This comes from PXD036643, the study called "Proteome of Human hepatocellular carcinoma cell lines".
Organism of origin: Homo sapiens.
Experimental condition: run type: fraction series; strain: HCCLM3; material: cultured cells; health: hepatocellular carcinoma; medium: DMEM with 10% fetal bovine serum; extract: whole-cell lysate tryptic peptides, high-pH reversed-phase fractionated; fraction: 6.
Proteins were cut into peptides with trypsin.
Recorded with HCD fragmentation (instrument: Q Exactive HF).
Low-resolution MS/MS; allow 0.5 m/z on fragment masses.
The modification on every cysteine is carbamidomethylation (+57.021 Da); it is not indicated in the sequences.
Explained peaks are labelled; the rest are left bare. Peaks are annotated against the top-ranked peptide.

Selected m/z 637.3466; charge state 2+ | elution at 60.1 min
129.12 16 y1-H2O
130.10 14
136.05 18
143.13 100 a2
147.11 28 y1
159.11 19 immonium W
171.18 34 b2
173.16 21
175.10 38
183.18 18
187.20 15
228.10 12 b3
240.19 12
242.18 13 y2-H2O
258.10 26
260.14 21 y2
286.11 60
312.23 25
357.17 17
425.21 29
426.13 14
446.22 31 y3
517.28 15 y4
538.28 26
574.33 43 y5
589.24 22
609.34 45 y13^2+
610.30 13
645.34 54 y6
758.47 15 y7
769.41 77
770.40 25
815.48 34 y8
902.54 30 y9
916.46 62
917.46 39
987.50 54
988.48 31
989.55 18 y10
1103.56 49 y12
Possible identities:
  GLGGSSGLAGAWLK	very strong, 99%
Chemical formula: C57H92N16O17 | Matched intensity: 47% | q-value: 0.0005 | Specificity: one end was not made by the enzyme | Residues whose order the peaks leave open: none